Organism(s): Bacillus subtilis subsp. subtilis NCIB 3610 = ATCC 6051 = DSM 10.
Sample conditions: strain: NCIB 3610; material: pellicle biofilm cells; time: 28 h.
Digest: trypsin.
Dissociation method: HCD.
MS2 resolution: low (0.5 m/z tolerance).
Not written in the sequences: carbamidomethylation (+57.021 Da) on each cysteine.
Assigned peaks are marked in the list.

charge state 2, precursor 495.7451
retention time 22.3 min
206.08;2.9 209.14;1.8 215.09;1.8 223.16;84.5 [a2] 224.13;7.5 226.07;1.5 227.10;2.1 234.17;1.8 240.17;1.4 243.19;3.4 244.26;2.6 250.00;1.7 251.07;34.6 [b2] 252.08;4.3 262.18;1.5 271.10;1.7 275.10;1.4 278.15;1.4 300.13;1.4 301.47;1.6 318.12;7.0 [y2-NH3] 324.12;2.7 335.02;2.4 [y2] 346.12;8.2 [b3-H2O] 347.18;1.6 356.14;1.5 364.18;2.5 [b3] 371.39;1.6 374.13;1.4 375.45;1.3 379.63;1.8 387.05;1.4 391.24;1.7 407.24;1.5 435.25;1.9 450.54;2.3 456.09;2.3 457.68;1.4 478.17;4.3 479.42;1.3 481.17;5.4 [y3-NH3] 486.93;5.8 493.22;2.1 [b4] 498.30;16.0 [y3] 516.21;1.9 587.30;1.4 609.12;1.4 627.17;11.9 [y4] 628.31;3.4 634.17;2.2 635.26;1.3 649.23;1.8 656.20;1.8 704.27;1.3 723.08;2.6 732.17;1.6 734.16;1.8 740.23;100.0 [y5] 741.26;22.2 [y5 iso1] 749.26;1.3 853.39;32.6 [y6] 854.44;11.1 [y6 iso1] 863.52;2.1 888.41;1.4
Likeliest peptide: HILEYCR
Confidence in the match: secure
Modifications: only the fixed ones
Formula: C43H67N13O12S
Share of listed intensity explained: 76%
Bond coverage: 5 of 6
Taxon: Bacillus subtilis
Precursor neutral mass: 989.476 Da
Residues the ladder does not order: C6-R7